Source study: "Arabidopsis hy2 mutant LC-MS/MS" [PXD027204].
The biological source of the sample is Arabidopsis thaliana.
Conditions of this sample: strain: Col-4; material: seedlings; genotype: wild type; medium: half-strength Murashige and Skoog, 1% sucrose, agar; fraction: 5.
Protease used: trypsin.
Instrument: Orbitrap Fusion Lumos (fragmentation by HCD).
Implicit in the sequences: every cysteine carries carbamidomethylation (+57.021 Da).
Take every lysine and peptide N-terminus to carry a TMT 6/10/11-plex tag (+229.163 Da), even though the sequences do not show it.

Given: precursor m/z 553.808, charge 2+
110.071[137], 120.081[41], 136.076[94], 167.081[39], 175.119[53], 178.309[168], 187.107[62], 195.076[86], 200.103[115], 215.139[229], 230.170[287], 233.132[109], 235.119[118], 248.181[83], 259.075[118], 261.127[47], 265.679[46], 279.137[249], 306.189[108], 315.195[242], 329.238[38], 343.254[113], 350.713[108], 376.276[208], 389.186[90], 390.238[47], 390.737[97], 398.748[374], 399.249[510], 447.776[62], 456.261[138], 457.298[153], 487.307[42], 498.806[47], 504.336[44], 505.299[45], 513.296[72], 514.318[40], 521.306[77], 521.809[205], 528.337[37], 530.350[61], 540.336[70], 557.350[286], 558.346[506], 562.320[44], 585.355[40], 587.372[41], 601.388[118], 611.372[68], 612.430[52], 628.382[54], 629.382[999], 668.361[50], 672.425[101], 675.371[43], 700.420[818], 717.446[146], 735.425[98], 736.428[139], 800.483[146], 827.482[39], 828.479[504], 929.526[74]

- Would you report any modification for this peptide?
  Yes, the peptide carries oxidation on M7.

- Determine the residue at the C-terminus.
  It is leucine or isoleucine (L/I).

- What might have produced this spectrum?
  #1 LNTAAQM(ox)L - confident, 99%

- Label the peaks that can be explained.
  279.137  y2
343.254  b1
457.298  b2
558.346  b3
629.382  b4
700.420  b5
828.479  b6
215.139  y2-64
261.127  y2-18
389.186  y3-18
540.336  b3-18
611.372  b4-18
530.350  a3
601.388  a4
672.425  a5
800.483  a6
521.809  parent-64^2
230.170  cleaved tag

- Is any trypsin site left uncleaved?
  There are none.

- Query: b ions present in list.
  b1, b2, b3, b4, b5 and b6.

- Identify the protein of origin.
  Eukaryotic translation initiation factor 3 subunit F (TIF3F1, O04202), residues 286 to 293 (not unique: other genes encoding it, 1).